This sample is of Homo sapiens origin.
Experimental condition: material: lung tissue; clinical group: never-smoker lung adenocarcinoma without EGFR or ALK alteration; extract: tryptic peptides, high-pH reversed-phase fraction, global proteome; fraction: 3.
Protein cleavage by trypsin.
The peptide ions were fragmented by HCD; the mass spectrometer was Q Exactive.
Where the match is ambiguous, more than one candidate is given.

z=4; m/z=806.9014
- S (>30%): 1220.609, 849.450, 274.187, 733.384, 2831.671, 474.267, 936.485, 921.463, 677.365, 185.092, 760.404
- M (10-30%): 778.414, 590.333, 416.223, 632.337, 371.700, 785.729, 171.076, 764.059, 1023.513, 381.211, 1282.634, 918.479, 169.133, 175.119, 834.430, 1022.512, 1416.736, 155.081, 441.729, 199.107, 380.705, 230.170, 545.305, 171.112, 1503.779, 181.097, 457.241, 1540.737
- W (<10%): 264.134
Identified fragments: 175.119 [y1+ +R] | 474.267 [y4+ +PTT] | 545.305 [y5+ +A] | 632.337 [y6+ +S] | 733.384 [y7+ +T] | 834.430 [y8+ +T] | 921.463 [y9+ +S] | 1022.512 [y10+ +T] | 1220.609 [y12+ +PT] | 1416.736 [y14+ +PV] | 590.333 [b4+] | 677.365 [b5+ +S] | 778.414 [b6+ +T] | 849.450 [b7+ +A] | 936.485 [b8+ +S] | 1282.634 [b12+] | 457.241 [y4-NH3+] | 760.404 [b6-H2O+] | 918.479 [b8-H2O+] | 155.081 [internal GP] | 171.112 [internal TP-CO] | 181.097 [internal TP-H2O] | 185.092 [internal PS] | 199.107 [internal TP] | 381.211 [internal PSPV] | 230.170 [tag ion]
Peptide call: [+229.1629]-TTSASTASTTSGPGSTPSPVPTTSTTSAPTTR, confident
PTMs: a TMT 6/10/11-plex tag on the N-terminus
Elemental formula: C129[13C]4H223N36[15N]O55
Mass error: -4.0 ppm
Matched intensity: 69%
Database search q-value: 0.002
Order taken from the database: T1-A4, T9-G12, P13-S18, P19-V20, P21-T22, P29-T31